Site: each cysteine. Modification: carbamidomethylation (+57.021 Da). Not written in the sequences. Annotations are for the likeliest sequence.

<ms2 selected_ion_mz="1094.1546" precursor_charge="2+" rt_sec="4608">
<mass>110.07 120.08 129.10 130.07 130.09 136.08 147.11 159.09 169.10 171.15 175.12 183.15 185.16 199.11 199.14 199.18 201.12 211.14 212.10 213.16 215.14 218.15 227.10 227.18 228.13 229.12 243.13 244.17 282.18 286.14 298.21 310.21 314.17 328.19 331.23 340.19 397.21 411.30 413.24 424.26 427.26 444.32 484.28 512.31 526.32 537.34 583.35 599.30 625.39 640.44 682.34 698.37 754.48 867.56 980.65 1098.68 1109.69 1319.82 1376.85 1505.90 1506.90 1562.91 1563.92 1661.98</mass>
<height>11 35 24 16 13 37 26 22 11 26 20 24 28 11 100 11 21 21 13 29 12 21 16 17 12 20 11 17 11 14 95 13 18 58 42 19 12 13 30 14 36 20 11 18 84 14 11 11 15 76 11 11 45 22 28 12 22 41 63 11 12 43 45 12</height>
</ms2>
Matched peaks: 147.11 is y1+; 218.15 is y2+; 331.23 is y3+; 444.32 is y4+; 640.44 is y6+; 754.48 is y7+; 867.56 is y8+; 980.65 is y9+; 1109.69 is y10+; 1319.82 is y12+; 1376.85 is y13+; 1505.90 is y14+; 1562.91 is y15+; 1661.98 is y16+; 199.14 is b2+; 298.21 is b3+; 411.30 is b4+; 526.32 is b5+; 625.39 is b6+; 129.10 is y1-H2O+; 130.09 is y1-NH3+; 201.12 is y2-NH3+; 171.15 is a2+; 183.15 is internal-PL-CO; 185.16 is internal-VI-CO; 199.18 is internal-LI-CO; 211.14 is internal-PL; 212.10 is internal-NP; 213.16 is internal-VI; 215.14 is internal-LE-CO; 227.18 is internal-LI; 228.13 is internal-IN; 229.12 is internal-ID; 243.13 is internal-LE; 286.14 is internal-VGE; 310.21 is internal-PVI; 328.19 is internal-VID; 340.19 is internal-PLE; 397.21 is internal-EGPL; 424.26 is internal-INPV; 427.26 is internal-VVID; 1506.90 is y14+ isotope; 1563.92 is y15+ isotope
Peptide matches: {"VVVIDVGEGPLELINPVIIAK": "50%", "VVVIDVGEGPIELINPVIIAK": "50%"}
The sequence fits with Ile and with Leu.
Precursor neutral mass: 2186.295 Da

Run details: Protein digestion was performed with trypsin. Fragment spectra were generated by HCD and measured on Orbitrap Exploris 480.